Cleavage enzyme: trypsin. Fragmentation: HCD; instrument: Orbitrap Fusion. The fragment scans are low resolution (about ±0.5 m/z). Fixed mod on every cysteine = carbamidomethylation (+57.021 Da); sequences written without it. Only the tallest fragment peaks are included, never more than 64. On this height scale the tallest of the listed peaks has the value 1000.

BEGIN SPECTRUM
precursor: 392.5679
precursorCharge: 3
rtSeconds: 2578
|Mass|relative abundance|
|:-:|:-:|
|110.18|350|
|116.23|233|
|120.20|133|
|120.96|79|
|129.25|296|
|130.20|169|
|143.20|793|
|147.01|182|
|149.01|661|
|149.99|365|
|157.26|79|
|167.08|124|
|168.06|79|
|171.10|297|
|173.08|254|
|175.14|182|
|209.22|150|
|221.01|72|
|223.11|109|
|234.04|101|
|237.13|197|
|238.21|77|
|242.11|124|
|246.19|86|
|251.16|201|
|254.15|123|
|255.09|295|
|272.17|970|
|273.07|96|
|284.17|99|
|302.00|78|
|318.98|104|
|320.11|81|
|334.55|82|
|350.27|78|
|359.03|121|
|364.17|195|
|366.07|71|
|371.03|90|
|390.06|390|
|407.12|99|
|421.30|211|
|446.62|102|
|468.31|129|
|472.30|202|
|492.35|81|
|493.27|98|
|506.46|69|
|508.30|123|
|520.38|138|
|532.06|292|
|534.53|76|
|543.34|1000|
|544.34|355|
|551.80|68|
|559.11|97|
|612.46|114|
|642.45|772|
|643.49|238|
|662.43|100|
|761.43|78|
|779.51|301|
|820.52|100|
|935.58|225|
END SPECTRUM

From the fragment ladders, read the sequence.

Given a precursor m/z of 392.5679 and a charge of 3+, the neutral mass equals 1174.682 Da.

y-ion series, C-terminus onward, starting at 19.018 (water plus a proton):
y1 175.14: +156.12 = R
y2 272.17: +97.03 = P
y4 472.30: +200.13 = possibly A + E, or L/I + S, or T + V
y5 543.34: +71.04 = A
y6 642.45: +99.11 = V
y7 779.51: +137.06 = H
Between the last y ion and the whole peptide (MH+): 396.18 = an unassigned stretch

b series from the N-terminal end, starting value H+ (1.007):
b2 171.10: +170.09 = possibly A + V, or G + L/I
b3 284.17: +113.07 = L/I
b5 534.53: +250.36 = possibly H + L/I, or S + Y

From b 284.17, y 779.51 and the neutral mass: 113.02 = L/I

Together the steps give [170.09]LLHVA[200.13]PR, with each open stretch written as its mass. Read L as L or I.

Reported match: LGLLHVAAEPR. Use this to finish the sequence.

Gap 170.09 -> LG (170.106)
Gap 200.13 -> AE (200.080)
Whole peptide: calculated 1174.682 Da, measured 1174.682.

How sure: almost certain, 99%
Ion assignments: {"543.34": "y5", "272.17": "y2", "143.20": "a2", "642.45": "y6", "390.06": "y7(2+)", "544.34": "y5+i", "110.18": "imm(H)", "779.51": "y7", "171.10": "b2", "532.06": "y10(2+)", "643.49": "y6+i", "472.30": "y4", "175.14": "y1", "254.15": "y2-H2O", "284.17": "b3", "492.35": "b10-H2O(2+)", "157.26": "y1-H2O", "761.43": "y7-H2O", "534.53": "b5"}